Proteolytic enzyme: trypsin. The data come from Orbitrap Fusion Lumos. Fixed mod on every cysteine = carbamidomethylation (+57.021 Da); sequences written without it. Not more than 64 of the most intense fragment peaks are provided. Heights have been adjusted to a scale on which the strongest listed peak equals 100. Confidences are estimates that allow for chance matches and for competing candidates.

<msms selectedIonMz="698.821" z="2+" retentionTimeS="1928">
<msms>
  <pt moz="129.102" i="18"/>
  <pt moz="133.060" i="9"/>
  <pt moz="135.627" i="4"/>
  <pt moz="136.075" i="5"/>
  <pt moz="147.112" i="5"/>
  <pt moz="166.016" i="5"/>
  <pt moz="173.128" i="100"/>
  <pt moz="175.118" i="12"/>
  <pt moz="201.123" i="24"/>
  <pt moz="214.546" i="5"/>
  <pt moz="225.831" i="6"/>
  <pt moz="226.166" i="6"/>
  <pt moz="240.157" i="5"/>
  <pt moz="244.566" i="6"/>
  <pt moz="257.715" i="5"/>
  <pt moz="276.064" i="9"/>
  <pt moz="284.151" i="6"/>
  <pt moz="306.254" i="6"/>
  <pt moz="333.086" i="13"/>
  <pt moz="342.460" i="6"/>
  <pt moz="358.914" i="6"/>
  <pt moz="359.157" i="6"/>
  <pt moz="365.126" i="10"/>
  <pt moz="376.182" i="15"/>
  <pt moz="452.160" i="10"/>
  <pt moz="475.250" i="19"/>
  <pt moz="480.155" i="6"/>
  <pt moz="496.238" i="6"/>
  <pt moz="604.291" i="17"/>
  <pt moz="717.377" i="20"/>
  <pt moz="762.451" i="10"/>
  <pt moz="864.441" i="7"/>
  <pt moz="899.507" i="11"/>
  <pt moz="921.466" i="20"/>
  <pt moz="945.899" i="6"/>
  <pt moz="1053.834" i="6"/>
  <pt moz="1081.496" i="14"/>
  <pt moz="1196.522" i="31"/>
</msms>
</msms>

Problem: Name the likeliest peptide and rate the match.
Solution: TVDCGFLEVNDK (confidence 99%)

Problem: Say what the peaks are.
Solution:
y1 147.112
y3 376.182
y4 475.250
y5 604.291
y6 717.377
y7 864.441
y8 921.466
y9 1081.496
y10 1196.522
b2 201.123
y1-H2O 129.102
y3-NH3 359.157
a2 173.128
internal DC 276.064
internal DCG 333.086
internal CGF 365.126
internal DCGF 480.155

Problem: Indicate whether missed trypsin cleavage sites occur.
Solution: Missed sites: 0.

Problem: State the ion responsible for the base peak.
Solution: It is a2 at m/z 173.128: the first 2 residues (TV), charge 1+, minus CO.